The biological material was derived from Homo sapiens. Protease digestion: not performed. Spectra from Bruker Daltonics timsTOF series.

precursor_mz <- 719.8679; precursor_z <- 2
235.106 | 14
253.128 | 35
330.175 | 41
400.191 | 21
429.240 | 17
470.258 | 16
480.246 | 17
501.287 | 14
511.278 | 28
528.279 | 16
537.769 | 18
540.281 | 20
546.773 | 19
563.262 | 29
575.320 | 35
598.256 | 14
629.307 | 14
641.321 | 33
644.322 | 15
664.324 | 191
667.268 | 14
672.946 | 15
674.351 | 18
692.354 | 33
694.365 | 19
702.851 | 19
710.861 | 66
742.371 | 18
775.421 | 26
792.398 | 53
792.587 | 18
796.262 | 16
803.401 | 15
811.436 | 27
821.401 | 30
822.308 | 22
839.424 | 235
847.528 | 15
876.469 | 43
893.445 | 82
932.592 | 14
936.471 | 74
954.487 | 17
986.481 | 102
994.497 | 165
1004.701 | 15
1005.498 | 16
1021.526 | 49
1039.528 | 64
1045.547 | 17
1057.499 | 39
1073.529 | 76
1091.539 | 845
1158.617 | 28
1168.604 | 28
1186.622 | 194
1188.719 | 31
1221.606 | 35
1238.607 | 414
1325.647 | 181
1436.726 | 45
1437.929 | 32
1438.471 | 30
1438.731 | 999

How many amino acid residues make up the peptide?
12 residues long.

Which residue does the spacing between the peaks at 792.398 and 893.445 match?
A residue mass of 101.048, that of threonine (T), matches the observed gap of 101.047.

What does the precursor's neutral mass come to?
Multiplying (m/z − 1.00728) by 2 gives a neutral mass of 1437.721 Da.

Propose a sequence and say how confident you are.
- LSFPTTKTYFPH (0.99)

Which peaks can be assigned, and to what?
1438.731 = p; 1091.539 = y9; 1238.607 = y10; 1186.622 = b10; 664.324 = y5; 1325.647 = y11; 994.497 = y8; 893.445 = y7; 1073.529 = y9-H2O; 710.861 = p-H2O++; 1039.528 = b9; 792.398 = y6; 1021.526 = b9-H2O; 876.469 = b8; 330.175 = b3-H2O; 253.128 = y2; 1221.606 = y10-NH3; 692.354 = int. PTTKTY; 563.262 = y4; 1168.604 = b10-H2O; 1158.617 = a10; 511.278 = b9-H2O++; 775.421 = b7; 400.191 = y3; 540.281 = int. KTYF; 537.769 = y9-NH3++; 528.279 = b5-H2O; 629.307 = b6-H2O; 235.106 = int. SF

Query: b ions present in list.
b7, b8, b9 and b10.

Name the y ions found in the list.
y2, y3, y4, y5, y6, y7, y8, y9, y10 and y11.

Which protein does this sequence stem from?
Hemoglobin subunit alpha (HBA1, P69905), residues 35 to 46 (not unique: other genes encoding it, 1).